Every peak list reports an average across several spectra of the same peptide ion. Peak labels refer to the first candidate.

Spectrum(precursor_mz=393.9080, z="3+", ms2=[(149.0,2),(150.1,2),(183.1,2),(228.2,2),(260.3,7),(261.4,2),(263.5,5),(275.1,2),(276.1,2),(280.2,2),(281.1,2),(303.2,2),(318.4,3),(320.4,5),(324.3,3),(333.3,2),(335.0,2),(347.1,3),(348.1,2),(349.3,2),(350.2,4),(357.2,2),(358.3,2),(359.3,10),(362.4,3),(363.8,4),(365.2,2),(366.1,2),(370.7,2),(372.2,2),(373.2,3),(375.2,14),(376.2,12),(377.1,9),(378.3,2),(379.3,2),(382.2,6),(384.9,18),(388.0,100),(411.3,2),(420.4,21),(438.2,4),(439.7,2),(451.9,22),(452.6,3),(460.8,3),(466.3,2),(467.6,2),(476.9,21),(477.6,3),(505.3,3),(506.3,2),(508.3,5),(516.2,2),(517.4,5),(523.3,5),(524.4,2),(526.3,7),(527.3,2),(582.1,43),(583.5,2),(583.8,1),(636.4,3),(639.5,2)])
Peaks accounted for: y2 +LK (260.3), y5 +LHE (639.5), y7^2 +SL (420.4), y8^2 +L (476.9), b8-H2O^2 (451.9), precursor-H2O^3 (388.0)
Assignment: QVLSLLHELK - very strong, 99%
PTMs: none
Calculated monoisotopic mass: 1178.7023 Da
Organism: Schizosaccharomyces pombe

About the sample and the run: Organism: Schizosaccharomyces pombe. Fragmentation used: CID. Fragments were measured at unit resolution, so match them within 0.5 m/z.